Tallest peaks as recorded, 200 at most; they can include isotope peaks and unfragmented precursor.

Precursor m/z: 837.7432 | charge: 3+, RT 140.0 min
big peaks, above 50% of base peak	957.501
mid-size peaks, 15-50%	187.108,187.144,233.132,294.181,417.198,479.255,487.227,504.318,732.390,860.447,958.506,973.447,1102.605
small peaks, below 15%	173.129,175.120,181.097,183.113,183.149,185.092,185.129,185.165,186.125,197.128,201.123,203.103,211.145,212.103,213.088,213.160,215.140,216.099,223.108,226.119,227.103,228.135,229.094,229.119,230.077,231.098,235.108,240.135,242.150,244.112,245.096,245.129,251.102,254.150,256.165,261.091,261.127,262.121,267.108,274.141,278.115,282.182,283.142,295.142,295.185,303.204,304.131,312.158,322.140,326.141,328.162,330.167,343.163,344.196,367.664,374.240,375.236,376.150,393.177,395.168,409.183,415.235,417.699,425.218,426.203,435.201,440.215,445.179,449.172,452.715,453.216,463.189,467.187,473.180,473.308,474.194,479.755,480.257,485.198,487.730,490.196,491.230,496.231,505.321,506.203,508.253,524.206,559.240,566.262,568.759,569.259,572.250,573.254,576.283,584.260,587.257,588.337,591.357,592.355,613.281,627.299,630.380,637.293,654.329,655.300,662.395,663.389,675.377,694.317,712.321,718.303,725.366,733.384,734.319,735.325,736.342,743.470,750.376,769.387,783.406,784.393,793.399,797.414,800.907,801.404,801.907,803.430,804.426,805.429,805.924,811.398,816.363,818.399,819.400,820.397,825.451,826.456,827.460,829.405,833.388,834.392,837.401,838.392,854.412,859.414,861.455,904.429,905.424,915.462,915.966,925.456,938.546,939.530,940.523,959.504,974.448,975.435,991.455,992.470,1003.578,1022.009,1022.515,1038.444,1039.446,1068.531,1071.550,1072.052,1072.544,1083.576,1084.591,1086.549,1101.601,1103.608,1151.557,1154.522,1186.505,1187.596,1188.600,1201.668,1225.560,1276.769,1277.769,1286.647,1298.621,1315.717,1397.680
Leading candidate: M[Oxidation]IDNPFVASYAVTEPGAGSDVAGVK
Posterior probability: 99%
Lower-ranked matches: none in contention
Modifications: oxidation on M1
Precursor error: +3.1 ppm
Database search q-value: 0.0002
Taxon: Caenorhabditis elegans
Precursor neutral mass: 2510.208 Da
Residues the ladder does not order: M1-I2, G18-S19, G23-K25
Assigned peaks:
303.20  y3
374.24  y4
473.31  y5
588.34  y6
732.39  y8
803.43  y9
860.45  y10
957.50  y11
479.26  y11++
1086.55  y12
1187.60  y13
1286.65  y14
1068.53  y22++
261.13  b2
376.15  b3
490.20  b4
587.26  b5
734.32  b6
833.39  b7
904.43  b8
991.46  b9
1154.52  b10
1225.56  b11
197.13  b2-CH4SO
312.16  b3-CH4SO
769.39  b7-CH4SO
816.36  b7-NH3
973.45  b9-H2O
233.13  a2
216.10  int(AGS)
226.12  int(PGA)
228.14  int(VAG)
283.14  int(PGAG)
304.13  int(ASY-H2O)
322.14  int(ASY)
330.17  int(VTE)
343.16  int(IDN)
344.20  int(PFV)
393.18  int(ASYA)
415.24  int(PFVA)
440.22  int(IDNP)
485.20  int(PGAGSD)
479.76  y11++ isotope
480.26  y11++ 2nd isotope
735.33  b6 isotope
804.43  y9 isotope
834.39  b7 isotope
861.46  y10 isotope
905.42  b8 isotope
958.51  y11 isotope
959.50  y11 2nd isotope
974.45  b9-H2O isotope
1188.60  y13 isotope

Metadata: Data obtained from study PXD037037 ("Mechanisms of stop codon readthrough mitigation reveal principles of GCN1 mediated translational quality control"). Organisms in this study: Caenorhabditis elegans and Homo sapiens. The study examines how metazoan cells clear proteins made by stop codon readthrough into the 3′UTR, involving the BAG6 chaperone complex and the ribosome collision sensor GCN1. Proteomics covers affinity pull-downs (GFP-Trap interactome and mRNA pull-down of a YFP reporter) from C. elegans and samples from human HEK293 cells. Enzyme used for proteolysis: trypsin. Precursors were fragmented using HCD; instrument: Q Exactive HF.